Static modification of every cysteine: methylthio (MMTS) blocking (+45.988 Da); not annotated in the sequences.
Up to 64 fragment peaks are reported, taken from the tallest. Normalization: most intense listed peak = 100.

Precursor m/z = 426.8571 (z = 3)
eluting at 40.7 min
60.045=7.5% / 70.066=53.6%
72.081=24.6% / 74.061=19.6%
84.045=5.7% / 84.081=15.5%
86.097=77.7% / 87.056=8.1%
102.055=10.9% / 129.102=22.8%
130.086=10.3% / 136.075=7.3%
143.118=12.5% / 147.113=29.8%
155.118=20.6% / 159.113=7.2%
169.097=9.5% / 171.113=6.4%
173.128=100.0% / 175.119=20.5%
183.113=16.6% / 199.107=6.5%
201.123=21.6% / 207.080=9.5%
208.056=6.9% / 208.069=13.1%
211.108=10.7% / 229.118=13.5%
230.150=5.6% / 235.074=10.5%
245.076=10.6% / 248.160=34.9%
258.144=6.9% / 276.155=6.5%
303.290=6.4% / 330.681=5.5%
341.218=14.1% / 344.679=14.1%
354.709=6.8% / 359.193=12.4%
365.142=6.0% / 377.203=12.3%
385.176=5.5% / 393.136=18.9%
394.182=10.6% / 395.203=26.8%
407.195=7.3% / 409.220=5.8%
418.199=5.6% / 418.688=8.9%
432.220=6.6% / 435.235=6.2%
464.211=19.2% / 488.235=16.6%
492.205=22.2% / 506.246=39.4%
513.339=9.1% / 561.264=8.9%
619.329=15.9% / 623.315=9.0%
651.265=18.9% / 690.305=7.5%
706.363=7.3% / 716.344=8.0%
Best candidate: RCSVPEEQER, very high, 99%
Modifications: only the fixed ones; Theoretical neutral mass: 1277.5493 Da; Backbone bonds with an ion: 6 of 9; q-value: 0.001; From protein: MORC family CW-type zinc finger protein 4 (Morc4, Q8BMD7); Protein's organism: Mus musculus; Observed mass: 1277.549 Da
Peaks accounted for: 70.066: immonium P; 72.081: immonium V; 492.205: b4; 175.119: y1; 464.211: a4; 393.136: b3; 102.055: immonium E; 394.182: y6++; 561.264: y4; 60.045: immonium S; 690.305: y5; 432.220: y3; 365.142: a3; 84.045: immonium E-H2O; 385.176: y6-H2O++
Probably co-isolated: M(+15.99)SLEETK (2+), giving 147.113: y1; 235.074: b2; 248.160: y2; 377.203: y3; 506.246: y4; 619.329: y5; 706.363: y6

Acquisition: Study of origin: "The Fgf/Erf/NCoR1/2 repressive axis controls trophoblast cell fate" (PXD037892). Taxonomy: Mus musculus. The sample: strain: TSGFP trophoblast stem cell line; material: trophoblast stem cells; genotype: Tbl1x-3xFlag overexpression; treatment: PD0325901; dose: 3 µM; extract: anti-FLAG co-immunoprecipitation of nuclear extract, on-bead digest; method: Q Exactive HF. The enzyme used for digestion was trypsin. Fragmentation method: HCD.